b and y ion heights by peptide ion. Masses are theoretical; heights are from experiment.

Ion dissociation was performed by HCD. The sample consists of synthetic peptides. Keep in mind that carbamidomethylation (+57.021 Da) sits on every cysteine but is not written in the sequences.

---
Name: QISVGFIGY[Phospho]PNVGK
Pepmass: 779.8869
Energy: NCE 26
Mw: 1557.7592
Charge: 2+
mz: [204.134,242.150,329.182,428.250,485.272,514.298,615.800,659.316,745.424,757.328,814.349,927.434,1074.502,1131.523,1230.592,1317.624]
intensity: [140,280,190,50,40,450,50,60,60,170,980,530,290,1000,230,690]
assignment: ["y2","b2","b3","b4","b5","y5","y11^2","y12^2","b7","y6","y7","y8","y9","y10","y11","y12"]

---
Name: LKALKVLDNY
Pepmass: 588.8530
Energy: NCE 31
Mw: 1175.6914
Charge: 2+
mz: [182.081,242.186,296.124,313.223,327.239,383.781,411.151,426.307,441.295,498.316,532.311,554.402,623.304,653.471,751.398,766.555,864.483,881.582,935.520,995.625,1063.615]
intensity: [550,720,290,360,10,10,100,150,100,160,480,100,90,160,240,140,220,210,1000,110,60]
assignment: ["y1","b2","y2","b3","b6^2","b7^2","y3","b4","b8^2","b9^2","y9^2","b5","y5","b6","y6","b7","y7","b8","y8","b9","y9"]

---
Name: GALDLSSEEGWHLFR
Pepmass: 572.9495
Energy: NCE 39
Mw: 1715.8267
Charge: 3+
mz: [129.066,175.119,242.150,286.669,322.187,357.177,379.708,408.219,435.271,472.741,537.262,572.330,580.778,624.294,738.349,758.410,815.431,944.474,1073.516,1160.548,1247.580]
intensity: [290,460,230,210,580,180,40,120,600,100,90,940,160,270,30,320,1000,640,290,310,360]
assignment: ["b2","y1","b3","y4^2","y2","b4","y5^2","y6^2","y3","y7^2","y8^2","y4","y9^2","y10^2","y12^2","y5","y6","y7","y8","y9","y10"]

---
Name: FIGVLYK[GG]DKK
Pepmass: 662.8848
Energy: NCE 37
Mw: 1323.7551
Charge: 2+
mz: [147.113,261.160,275.208,318.181,390.235,398.222,417.250,454.764,504.298,530.334,532.809,589.351,632.373,795.436,908.520,935.535,1007.588,1064.610,1177.694]
intensity: [100,580,290,680,240,30,80,110,80,10,120,60,530,680,700,10,140,1000,50]
assignment: ["y1","b2","y2","b3","y3","y5^2","b4","y6^2","y7^2","b5","y8^2","y9^2","y4","y5","y6","b7","y7","y8","y9"]

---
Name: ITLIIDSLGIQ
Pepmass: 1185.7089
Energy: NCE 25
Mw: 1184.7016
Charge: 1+
mz: [147.076,215.139,260.160,317.182,328.223,430.266,441.307,517.298,554.391,632.325,669.418,745.409,756.450,858.493,869.534,926.556,971.577,1039.640]
intensity: [30,20,30,40,140,60,430,100,210,90,200,140,510,30,280,1000,10,310]
assignment: ["y1","b2","y2","y3","b3","y4","b4","y5","b5","y6","b6","y7","b7","y8","b8","b9","y9","b10"]

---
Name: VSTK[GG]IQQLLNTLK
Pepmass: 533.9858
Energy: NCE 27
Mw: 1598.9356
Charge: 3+
mz: [147.113,187.108,260.197,265.650,294.689,322.192,351.231,361.245,386.222,415.261,450.251,475.287,479.290,506.793,530.293,535.832,588.372,643.377,656.901,670.880,701.456,707.425,750.941,771.436,829.514,899.495,957.573,1012.579,1070.657]
intensity: [90,280,60,20,20,50,40,90,130,40,130,400,80,60,160,40,1000,260,200,20,760,650,590,120,610,120,180,30,120]
assignment: ["y1","b2","y2","b4^2","y5^2","b5^2","y6^2","y3","b6^2","y7^2","b7^2","y4","y8^2","b8^2","b4","y9^2","y5","b5","y10^2","b11^2","y6","y11^2","y12^2","b6","y7","b7","y8","b8","y9"]

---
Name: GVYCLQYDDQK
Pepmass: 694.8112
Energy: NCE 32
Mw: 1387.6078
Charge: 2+
mz: [147.113,157.097,275.171,320.160,390.198,480.191,505.225,535.235,593.275,616.766,668.289,796.347,909.431,1069.462,1232.525]
intensity: [111,241,389,241,315,74,370,74,37,74,815,574,1000,629,315]
assignment: ["y1","b2","y2","b3","y3","b4","y4","y8^2","b5","y9^2","y5","y6","y7","y8","y9"]

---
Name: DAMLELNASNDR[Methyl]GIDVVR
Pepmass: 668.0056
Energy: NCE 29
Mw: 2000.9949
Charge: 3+
mz: [175.119,187.071,318.112,373.256,414.756,431.196,472.270,529.291,560.238,572.807,608.326,658.388,665.347,721.889,786.410,828.505,842.952,908.473]
intensity: [40,130,270,70,50,60,10,20,50,100,110,20,420,660,1000,10,710,170]
assignment: ["y1","b2","b3","y3","y7^2","b4","y8^2","y9^2","b5","y10^2","y11^2","y6","y12^2","y13^2","y14^2","y7","y15^2","y16^2"]

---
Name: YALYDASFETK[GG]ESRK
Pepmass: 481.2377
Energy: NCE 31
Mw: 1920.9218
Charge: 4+
mz: [147.113,195.627,235.108,303.214,348.192,380.200,381.217,390.246,409.211,431.741,496.262,511.255,519.289,569.796,613.312,626.282,648.831,706.344,761.426,784.351,787.876,862.474,991.517,1138.585]
intensity: [80,10,460,30,210,90,80,130,30,460,650,70,210,1000,780,230,190,190,120,20,140,180,100,20]
assignment: ["y1","y3^2","b2","y2","b3","y8^3","y5^2","y3","y9^3","y6^2","y7^2","b4","y4","y8^2","y9^2","b5","y10^2","y11^2","y5","b7","y12^2","y6","y7","y8"]

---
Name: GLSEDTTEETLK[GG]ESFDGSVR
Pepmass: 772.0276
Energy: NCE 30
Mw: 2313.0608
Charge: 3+
mz: [171.113,175.119,258.145,274.187,361.219,387.187,418.241,502.214,533.268,569.778,603.262,626.320,676.844,680.336,741.365,767.368,805.886,856.410,896.411,906.934,964.448,1028.969,1072.485,1138.549,1251.633,1352.680,1481.723,1610.766,1711.813]
intensity: [470,160,200,50,40,40,510,40,330,270,50,130,110,460,80,860,100,170,1000,170,290,100,320,470,220,200,100,40,30]
assignment: ["b2","y1","b3","y2","y3","b4","y4","b5","y5","y9^2","b6","y10^2","y11^2","y6","y12^2","y7","y13^2","y14^2","y8","y15^2","y16^2","y17^2","y18^2","y9","y10","y11","y12","y13","y14"]

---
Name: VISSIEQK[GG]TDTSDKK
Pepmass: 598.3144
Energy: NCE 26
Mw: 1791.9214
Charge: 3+
mz: [147.113,213.160,275.208,300.192,578.314,582.796,647.318,703.860,747.376,790.892,794.389,847.434]
intensity: [10,110,30,10,20,10,40,40,70,1000,20,100]
assignment: ["y1","b2","y2","b3","y5","y9^2","y10^2","y11^2","y12^2","y13^2","y7","y14^2"]

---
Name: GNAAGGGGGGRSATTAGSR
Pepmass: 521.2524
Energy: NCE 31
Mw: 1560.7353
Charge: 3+
mz: [172.072,243.109,314.146,510.763,539.273,567.784,596.295,624.806,660.324,695.843]
intensity: [140,140,30,10,30,80,200,1000,470,220]
assignment: ["b2","b3","b4","y11^2","y12^2","y13^2","y14^2","y15^2","y16^2","y17^2"]